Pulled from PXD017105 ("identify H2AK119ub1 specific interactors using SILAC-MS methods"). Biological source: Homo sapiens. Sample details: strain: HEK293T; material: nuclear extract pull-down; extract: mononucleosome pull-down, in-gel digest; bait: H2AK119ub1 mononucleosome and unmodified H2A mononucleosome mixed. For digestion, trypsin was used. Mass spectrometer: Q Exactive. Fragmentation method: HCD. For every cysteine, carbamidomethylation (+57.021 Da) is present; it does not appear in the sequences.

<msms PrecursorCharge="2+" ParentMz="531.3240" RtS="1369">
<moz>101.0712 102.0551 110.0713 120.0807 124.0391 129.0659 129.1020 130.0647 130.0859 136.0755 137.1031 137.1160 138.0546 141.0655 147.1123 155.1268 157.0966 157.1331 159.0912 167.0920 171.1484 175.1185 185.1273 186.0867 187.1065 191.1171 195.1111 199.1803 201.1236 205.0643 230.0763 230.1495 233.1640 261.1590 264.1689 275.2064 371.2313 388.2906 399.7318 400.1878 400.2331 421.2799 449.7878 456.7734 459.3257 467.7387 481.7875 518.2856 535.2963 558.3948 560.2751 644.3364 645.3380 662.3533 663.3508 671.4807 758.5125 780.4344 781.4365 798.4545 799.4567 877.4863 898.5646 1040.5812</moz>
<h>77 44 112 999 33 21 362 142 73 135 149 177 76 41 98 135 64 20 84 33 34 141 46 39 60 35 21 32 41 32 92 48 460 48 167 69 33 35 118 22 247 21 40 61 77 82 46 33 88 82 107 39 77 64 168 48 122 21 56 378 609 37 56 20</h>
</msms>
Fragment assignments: y1 +K 147.1123, y2 +K 275.2064, y3 +L 388.2906, y4 +A 459.3257, y5 +V 558.3948, y6 +L 671.4807, y7 +S 758.5125, y9^2+ +GM(ox) 481.7875, b2 +VG 157.0966, y1-NH3 130.0859, y9-CH4SO 898.5646, y9-CH4SO^2+ 449.7878, a2 129.1020
Rank 1: VGM(ox)SLVALKK 99%
PTMs: oxidation on M3 | Calculated monoisotopic mass: 1060.6315 Da | Precursor error: +1.9 ppm | Protein's organism: Homo sapiens | Order taken from the database: none